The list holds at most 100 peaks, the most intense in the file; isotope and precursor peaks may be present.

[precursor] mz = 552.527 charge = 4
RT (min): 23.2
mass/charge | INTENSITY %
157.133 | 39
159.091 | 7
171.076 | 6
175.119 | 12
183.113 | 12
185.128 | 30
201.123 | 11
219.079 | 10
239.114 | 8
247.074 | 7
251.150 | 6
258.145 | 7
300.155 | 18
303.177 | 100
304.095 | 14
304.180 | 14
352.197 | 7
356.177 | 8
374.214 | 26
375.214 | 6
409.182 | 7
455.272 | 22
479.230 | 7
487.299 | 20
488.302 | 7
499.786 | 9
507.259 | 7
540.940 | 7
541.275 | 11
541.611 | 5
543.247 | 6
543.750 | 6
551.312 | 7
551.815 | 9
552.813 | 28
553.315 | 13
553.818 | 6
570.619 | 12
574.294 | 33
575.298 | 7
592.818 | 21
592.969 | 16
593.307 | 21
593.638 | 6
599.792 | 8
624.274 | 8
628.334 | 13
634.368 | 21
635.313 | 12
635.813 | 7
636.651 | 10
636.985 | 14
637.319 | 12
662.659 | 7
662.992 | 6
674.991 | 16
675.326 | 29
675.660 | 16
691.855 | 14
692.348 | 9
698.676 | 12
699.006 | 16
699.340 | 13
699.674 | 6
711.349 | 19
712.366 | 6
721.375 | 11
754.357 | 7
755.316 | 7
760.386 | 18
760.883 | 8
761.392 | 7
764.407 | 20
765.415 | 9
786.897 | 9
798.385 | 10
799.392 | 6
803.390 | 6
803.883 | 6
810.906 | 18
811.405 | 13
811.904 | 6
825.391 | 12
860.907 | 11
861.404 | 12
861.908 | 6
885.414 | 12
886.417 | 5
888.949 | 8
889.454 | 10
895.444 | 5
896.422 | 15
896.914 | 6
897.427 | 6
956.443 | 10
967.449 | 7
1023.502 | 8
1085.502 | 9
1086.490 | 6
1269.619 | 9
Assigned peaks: a(2) (157.133), y(1) (175.119), VT-H2O internal (183.113), b(2) (185.128), VT internal (201.123), DM-CO internal (219.079), TH internal (239.114), DM internal (247.074), HL internal (251.150), GVT internal (258.145), b(3) (300.155), y(2) (303.177), DMG internal (304.095), y(2) 13C (304.180), THL internal (352.197), y(6)²⁺ (356.177), HGVD internal (409.182), y(14)³⁺ (507.259), y(15)³⁺ (540.940), y(15)³⁺ 13C (541.275), y(15)³⁺ 13C2 (541.611), y(10)²⁺ (543.247), y(10)²⁺ 13C (543.750), y(5) (574.294), y(5) 13C (575.298), y(17)³⁺ (592.969), y(17)³⁺ 13C (593.307), y(17)³⁺ 13C2 (593.638), y(11)²⁺ (599.792), y(12)²⁺ (635.313), y(12)²⁺ 13C (635.813), y(18)³⁺ (636.651), y(18)³⁺ 13C (636.985), y(18)³⁺ 13C2 (637.319), y(19)³⁺ (674.991), y(19)³⁺ 13C (675.326), y(19)³⁺ 13C2 (675.660), y(13)²⁺ (691.855), y(20)³⁺ (698.676), y(20)³⁺ 13C (699.006), y(20)³⁺ 13C2 (699.340), y(20)³⁺ 13C3 (699.674), y(6) (711.349), y(14)²⁺ (760.386), y(14)²⁺ 13C (760.883), y(7) (798.385), y(7) 13C (799.392), y(15)²⁺ (810.906), y(15)²⁺ 13C (811.405), y(15)²⁺ 13C2 (811.904), b(8) (825.391), y(8) (885.414), y(8) 13C (886.417), y(17)²⁺ (888.949), y(17)²⁺ 13C (889.454), b(18)²⁺ (895.444), y(9) (956.443), y(10) (1085.502), y(12) (1269.619)
Peptide call: LADMGVTHLALEASSHGVDQR [99%]
PTMs: none
Chemical formula: C92H151N29O32S
Explained intensity: 65%
Bond coverage: 18 of 20
Taxon: Caulobacter vibrioides
Observed mass: 2206.079 Da

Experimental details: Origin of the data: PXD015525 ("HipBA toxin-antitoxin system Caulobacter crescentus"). The sample under study is from Caulobacter vibrioides NA1000. Experimental condition: strain: NA1000; material: cells; genotype: wild type; time: exponential phase; medium: PYE; extract: SCX fraction, IMAC phosphopeptide enrichment. Cleavage enzyme: trypsin. The instrument was Q Exactive, and the fragmentation method was HCD.